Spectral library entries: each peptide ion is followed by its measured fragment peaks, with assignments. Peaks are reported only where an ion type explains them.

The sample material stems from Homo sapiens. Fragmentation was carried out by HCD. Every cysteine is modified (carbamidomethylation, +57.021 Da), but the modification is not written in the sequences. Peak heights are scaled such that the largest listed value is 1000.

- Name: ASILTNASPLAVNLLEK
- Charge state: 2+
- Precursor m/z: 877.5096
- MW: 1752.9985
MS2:
129.10=178 = y1-H2O
147.11=68 = y1
201.12=83 = int. SI
215.14=56 = int. LT
216.10=62 = int. TN
254.15=601 = b3-H2O
258.15=68 = y2-H2O
269.13=40 = int. TNA-H2O
272.16=354 = b3
276.16=79 = y2
282.18=54 = int. PLA
287.14=81 = int. TNA
314.21=40 = int. SIL
357.25=63 = a4
381.25=48 = int. PLAV
385.25=119 = b4
389.24=98 = y3
400.22=52 = int. LTNA
468.28=128 = b5-H2O
486.30=83 = b5
495.29=40 = int. PLAVN
502.33=84 = y4
582.33=144 = b6-H2O
600.34=51 = b6
608.38=57 = int. PLAVNL
616.37=306 = y5
653.36=91 = b7-H2O
654.35=71 = b7-NH3
671.37=145 = b7
715.44=148 = y6
732.93=48 = y14-H2O++
740.39=49 = b8-H2O
741.39=53 = b8-NH3
786.48=146 = y7
868.50=37 = precursor-H2O++
869.00=58 = precursor-NH3++
899.56=37 = y8
996.61=1000 = y9
1083.64=766 = y10
1154.68=331 = y11
1268.73=354 = y12
1369.78=440 = y13
1482.86=61 = y14
Est. probability: 0.99

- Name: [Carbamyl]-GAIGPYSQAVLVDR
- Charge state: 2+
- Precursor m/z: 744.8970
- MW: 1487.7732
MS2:
101.04=70 = b1
127.09=86 = int. GP-CO
136.08=171 = Imm-Y
155.08=171 = int. GP
172.07=195 = b2
175.12=264 = y1
233.13=128 = int. PY-CO
257.16=268 = a3
261.12=80 = int. PY
285.16=221 = b3
290.15=133 = y2
318.15=77 = int. GPY
389.21=93 = y3
502.30=187 = y4
565.30=74 = y10-H2O++
601.37=143 = y5
672.41=240 = y6
800.47=216 = y7
887.50=482 = y8
1050.56=192 = y9
1147.61=658 = y10
1204.63=1000 = y11
Est. probability: 0.99

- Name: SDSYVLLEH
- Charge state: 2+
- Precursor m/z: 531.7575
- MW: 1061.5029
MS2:
110.07=262 = Imm-H
136.08=326 = Imm-Y
156.08=1000 = y1
175.07=376 = a2
185.16=188 = int. VL-CO
203.07=643 = b2
213.16=145 = int. VL
215.14=40 = int. LE-CO
223.11=373 = int. SY-CO
227.18=43 = int. LL
235.14=54 = int. YV-CO
243.13=201 = int. LE
251.10=245 = int. SY
263.14=34 = int. YV
267.11=369 = y2-H2O
272.09=287 = b3-H2O
285.12=343 = y2
290.10=320 = b3
332.16=46 = int. SYV-H2O
350.17=167 = int. SYV
356.22=39 = int. LLE
376.22=34 = int. YVL
398.20=367 = y3
435.15=152 = b4-H2O
453.16=45 = b4
463.26=41 = int. SYVL
511.29=651 = y4
592.35=36 = y5-H2O
610.35=660 = y5
773.42=159 = y6
860.45=249 = y7
Est. probability: 0.99

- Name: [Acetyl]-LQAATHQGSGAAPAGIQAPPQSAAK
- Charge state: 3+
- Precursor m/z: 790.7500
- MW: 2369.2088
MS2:
141.10=66 = int. AP-CO
169.10=109 = int. AP
171.11=25 = int. GI
200.10=26 = int. QA
218.15=50 = y2
226.12=327 = int. PQ
242.15=57 = int. IQ
284.16=101 = b2
297.16=25 = int. QAP
299.17=28 = int. GIQ
339.20=82 = int. PAGI
349.70=102 = y7++
355.20=73 = b3
370.21=24 = int. AGIQ
376.22=57 = y4
426.23=57 = b4
440.24=23 = y9-H2O++
467.26=125 = int. PAGIQ
488.24=49 = b10-H2O++
497.24=26 = b10++
532.76=48 = b11++
538.30=130 = int. PAGIQA
552.28=57 = int. PPQSAA
601.33=97 = y6
616.81=48 = b13++
618.34=289 = y13++
652.32=24 = b14++
653.86=48 = y14++
664.34=29 = b6
680.37=25 = y7-H2O
680.84=26 = b15++
681.35=24 = y7-NH3
698.39=1000 = y7
769.42=423 = y8
792.40=90 = b7
836.93=61 = b18++
837.43=82 = b18++ M+1
849.42=55 = b8
879.46=25 = y9-H2O
880.46=121 = y9-NH3
897.48=199 = y9
975.47=22 = b10-H2O
993.48=75 = b10
1010.56=23 = y10
1064.52=207 = b11
1067.58=90 = y11
1135.55=590 = b12
1235.67=117 = y13
1303.64=26 = b14
Est. probability: 0.99

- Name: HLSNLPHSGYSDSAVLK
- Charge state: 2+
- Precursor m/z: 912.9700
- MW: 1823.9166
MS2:
110.07=553 = Imm-H
129.10=200 = y1-H2O
130.09=151 = y1-NH3
147.11=248 = y1
202.08=60 = int. SN
223.16=674 = a2
235.12=112 = int. PH
242.19=40 = y2-H2O
251.15=1000 = b2
258.15=39 = int. SAV
260.20=385 = y2
320.17=63 = b3-H2O
338.18=137 = b3
359.27=102 = y3
371.23=45 = int. SAVL
424.23=43 = a4
434.21=86 = b4-H2O
452.23=270 = b4
517.33=140 = y5
537.31=333 = a5
548.28=42 = b5-NH3
553.77=60 = b10++
565.31=463 = b5
582.29=39 = y11++
588.28=39 = b11-H2O++
629.27=37 = int. PHSGYS
630.82=88 = y12++
654.80=110 = b12++
689.31=269 = b13-H2O++
698.32=239 = b13++
724.83=342 = b14-H2O++
733.84=281 = b14++
774.86=43 = b15-NH3++
783.37=59 = b15++
799.42=80 = b7
939.48=125 = y9
1026.51=165 = y10
1106.54=48 = b10
1163.57=90 = y11
1242.61=93 = y12-H2O
1260.62=448 = y12
1308.60=46 = b12
Est. probability: 0.99